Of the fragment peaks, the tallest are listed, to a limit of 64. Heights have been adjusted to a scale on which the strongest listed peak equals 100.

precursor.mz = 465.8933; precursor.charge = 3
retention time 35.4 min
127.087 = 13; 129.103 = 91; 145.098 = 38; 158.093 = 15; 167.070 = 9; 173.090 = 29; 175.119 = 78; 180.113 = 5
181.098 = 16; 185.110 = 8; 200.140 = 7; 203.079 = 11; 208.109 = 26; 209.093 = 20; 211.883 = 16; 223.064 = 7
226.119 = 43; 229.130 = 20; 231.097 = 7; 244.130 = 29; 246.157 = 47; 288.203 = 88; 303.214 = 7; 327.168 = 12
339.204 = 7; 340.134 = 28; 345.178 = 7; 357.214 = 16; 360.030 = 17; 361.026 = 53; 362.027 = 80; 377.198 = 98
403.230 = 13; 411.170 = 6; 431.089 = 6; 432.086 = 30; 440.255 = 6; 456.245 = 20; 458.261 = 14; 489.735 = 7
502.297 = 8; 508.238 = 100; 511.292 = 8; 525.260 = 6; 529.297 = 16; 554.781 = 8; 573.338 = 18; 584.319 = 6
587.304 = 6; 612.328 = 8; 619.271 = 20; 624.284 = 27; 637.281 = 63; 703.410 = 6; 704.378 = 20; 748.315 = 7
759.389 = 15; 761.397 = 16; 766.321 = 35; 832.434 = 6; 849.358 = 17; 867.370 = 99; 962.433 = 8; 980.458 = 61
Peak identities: 175.119 y1, 246.157 y2, 377.198 y3, 508.238 y4, 637.281 y5, 766.321 y6, 867.370 y7, 980.458 y8, 554.781 y9 2+, 173.090 b2, 529.297 b5, 759.389 b7, 158.093 y1-NH3, 229.130 y2-NH3, 619.271 y5-H2O, 748.315 y6-H2O, 849.358 y7-H2O, 511.292 b5-H2O, 145.098 a2, 231.097 internal TE, 244.130 internal DK, 327.168 internal TDK-H2O, 345.178 internal TDK, 357.214 internal DKI, 458.261 internal TDKI
Candidates, best first: {"ATDKITEEMMAR": "very strong"}
Modified residues: none
Monoisotopic mass: 1394.6534 Da
Error: +3.4 ppm
Explained intensity: 53%
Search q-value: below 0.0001
Taxon: Brucella abortus
Observed mass: 1394.658 Da
Order taken from the database: A1-T2

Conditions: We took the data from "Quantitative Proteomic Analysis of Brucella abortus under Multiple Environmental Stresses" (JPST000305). Biological source: Brucella abortus. The sample: strain: 104-M; material: cells. The protein sample was treated with trypsin for digestion. Instrument of acquisition: Q Exactive.